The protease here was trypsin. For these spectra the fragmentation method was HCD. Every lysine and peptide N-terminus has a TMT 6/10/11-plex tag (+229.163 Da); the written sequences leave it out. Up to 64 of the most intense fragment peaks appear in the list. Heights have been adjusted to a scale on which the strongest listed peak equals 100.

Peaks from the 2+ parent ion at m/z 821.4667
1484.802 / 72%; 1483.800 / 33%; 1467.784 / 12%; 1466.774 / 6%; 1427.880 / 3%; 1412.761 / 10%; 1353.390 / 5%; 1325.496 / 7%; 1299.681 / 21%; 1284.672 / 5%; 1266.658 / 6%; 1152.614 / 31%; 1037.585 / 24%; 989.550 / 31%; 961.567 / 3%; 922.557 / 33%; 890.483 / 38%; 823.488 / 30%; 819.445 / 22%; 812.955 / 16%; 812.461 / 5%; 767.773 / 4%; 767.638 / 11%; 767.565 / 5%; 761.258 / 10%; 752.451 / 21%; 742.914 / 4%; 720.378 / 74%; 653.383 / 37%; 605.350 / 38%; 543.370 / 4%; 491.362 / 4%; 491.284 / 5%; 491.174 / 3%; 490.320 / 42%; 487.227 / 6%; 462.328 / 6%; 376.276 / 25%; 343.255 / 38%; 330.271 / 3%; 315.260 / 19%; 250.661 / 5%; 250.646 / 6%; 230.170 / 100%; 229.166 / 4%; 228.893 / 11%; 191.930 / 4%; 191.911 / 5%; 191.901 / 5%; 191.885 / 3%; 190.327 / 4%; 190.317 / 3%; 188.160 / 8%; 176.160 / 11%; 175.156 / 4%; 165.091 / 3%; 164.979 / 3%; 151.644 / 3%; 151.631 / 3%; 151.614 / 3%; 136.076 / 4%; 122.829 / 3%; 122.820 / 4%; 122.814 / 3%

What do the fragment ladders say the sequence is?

Precursor m/z = 821.4667, charge = 2+, neutral mass = 1640.919 Da.

y ladder from the C-terminus, baseline water + proton = 19.018:
y1 376.276: +357.258 = K(+229.16)
y3 653.383: +277.107 = possibly N + Y
y4 752.451: +99.068 = V
y5 823.488: +71.037 = A
y6 922.557: +99.069 = V
y7 1037.585: +115.028 = D
y9 1299.681: +262.096 = possibly D + F, or M + M
Gap between the last y ion and the whole peptide (MH+): 342.25 = L/I with the terminal +229.16

Start at 1.007 (a proton) and follow the b series from the N-terminus:
b1 343.255: +342.248 = L/I with the terminal +229.16
b2 490.320: +147.065 = F
b3 605.350: +115.030 = D
b4 720.378: +115.028 = D
b5 819.445: +99.067 = V
b6 890.483: +71.038 = A
b7 989.550: +99.067 = V
b8 1152.614: +163.064 = Y
b9 1266.658: +114.044 = N
End of the b ladder to MH+ - H2O: 357.26 = K(+229.16)

The matching sequence is LFDDVAVYNK, which has a calculated mass of 1640.918 Da. The ladders do not distinguish L from I.

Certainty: 0.99
Peak assignments: 230.170: cleaved tag; 720.378: b4; 490.320: b2; 343.255: b1; 890.483: b6; 605.350: b3; 653.383: y3; 922.557: y6; 1152.614: b8; 989.550: b7; 823.488: y5; 376.276: y1; 1037.585: y7; 819.445: b5; 1299.681: y9; 752.451: y4; 315.260: a1; 812.955: precursor-NH3(2+); 1266.658: b9; 462.328: a2; 812.461: precursor-H2O(2+); 136.076: imm(Y)